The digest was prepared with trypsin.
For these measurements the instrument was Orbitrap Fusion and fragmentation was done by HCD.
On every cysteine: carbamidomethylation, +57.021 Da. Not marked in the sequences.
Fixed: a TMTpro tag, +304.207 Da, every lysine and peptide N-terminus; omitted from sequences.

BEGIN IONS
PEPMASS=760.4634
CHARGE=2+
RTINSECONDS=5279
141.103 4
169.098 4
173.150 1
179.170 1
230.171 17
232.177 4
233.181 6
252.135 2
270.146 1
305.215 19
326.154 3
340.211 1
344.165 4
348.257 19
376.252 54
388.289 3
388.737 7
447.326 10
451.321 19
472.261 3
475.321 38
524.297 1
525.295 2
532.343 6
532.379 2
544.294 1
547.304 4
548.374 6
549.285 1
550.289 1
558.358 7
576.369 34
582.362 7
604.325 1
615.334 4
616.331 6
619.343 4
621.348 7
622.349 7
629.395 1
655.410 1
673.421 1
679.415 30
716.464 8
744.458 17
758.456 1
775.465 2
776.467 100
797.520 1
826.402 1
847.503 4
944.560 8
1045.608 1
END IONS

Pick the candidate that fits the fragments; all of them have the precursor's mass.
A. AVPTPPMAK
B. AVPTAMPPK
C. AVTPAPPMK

The answer is C. b and y ions matched: 6 for A, 10 for B and 13 for C.

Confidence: almost certain
Fragment matches: 141.10 = int. PA-CO, 169.10 = int. PA, 252.14 = int. TPA-H2O, 270.15 = int. TPA, 305.22 = intact tag, 326.15 = int. PPM, 348.26 = a1+, 376.25 = b1+, 388.74 = y4++, 447.33 = a2+, 451.32 = y1+, 475.32 = b2+, 548.37 = a3+, 558.36 = b3-H2O+, 576.37 = b3+, 582.36 = y2+, 655.41 = b4-H2O+, 673.42 = b4+, 679.42 = y3+, 716.46 = a5+, 744.46 = b5+, 758.46 = y4-H2O+, 776.47 = y4+, 847.50 = y5+, 944.56 = y6+, 1045.61 = y7+